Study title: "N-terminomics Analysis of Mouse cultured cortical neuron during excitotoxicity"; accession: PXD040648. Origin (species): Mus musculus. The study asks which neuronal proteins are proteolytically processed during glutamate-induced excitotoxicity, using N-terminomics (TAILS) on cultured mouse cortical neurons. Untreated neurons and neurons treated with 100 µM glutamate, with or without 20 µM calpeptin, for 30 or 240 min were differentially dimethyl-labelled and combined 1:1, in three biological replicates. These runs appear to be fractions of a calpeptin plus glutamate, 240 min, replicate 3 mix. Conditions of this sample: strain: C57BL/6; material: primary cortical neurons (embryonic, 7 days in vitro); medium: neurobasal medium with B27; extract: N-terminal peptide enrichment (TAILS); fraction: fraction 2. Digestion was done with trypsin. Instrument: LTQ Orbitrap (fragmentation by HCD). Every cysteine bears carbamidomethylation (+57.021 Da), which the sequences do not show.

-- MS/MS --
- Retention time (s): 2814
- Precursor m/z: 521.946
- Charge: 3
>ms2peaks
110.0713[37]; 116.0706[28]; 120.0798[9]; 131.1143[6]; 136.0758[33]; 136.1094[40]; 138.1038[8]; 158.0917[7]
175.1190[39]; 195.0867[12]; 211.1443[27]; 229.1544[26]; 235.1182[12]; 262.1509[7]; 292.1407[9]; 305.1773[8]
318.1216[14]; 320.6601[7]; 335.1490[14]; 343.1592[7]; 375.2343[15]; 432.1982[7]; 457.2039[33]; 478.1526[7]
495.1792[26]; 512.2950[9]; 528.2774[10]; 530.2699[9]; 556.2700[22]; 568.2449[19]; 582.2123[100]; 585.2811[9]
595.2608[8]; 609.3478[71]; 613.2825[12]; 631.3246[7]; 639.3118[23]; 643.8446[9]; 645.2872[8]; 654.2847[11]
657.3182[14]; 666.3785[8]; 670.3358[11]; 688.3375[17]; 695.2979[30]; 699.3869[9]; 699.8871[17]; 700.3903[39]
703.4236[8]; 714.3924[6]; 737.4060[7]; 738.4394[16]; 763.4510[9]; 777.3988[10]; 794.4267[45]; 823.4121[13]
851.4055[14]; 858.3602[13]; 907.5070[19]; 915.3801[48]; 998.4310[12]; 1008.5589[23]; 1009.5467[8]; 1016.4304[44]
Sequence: [+28.0313]-AGGEGGVTLGQPHLSR (90%)
Calculated mass: 1562.8165 Da
Protein: Eukaryotic translation initiation factor 2 subunit 3, X-linked (Eif2s3x, Q9Z0N1)
Precursor neutral mass: 1562.816 Da
Residues the ladder does not order: A1-E4
Fragment ions: y(1) = 175.1190; y(2) = 262.1509; y(3) = 375.2343; y(4) = 512.2950; y(5) = 609.3478; y(5)++ = 305.1773; y(6) = 737.4060; y(7) = 794.4267; y(8) = 907.5070; y(9) = 1008.5589; b(4) = 343.1592; b(6) = 457.2039; b(7) = 556.2700; b(8) = 657.3182; y(1)-NH3 = 158.0917; y(7)-NH3 = 777.3988; b(8)-H2O = 639.3118; a(7) = 528.2774; imm. H = 110.0713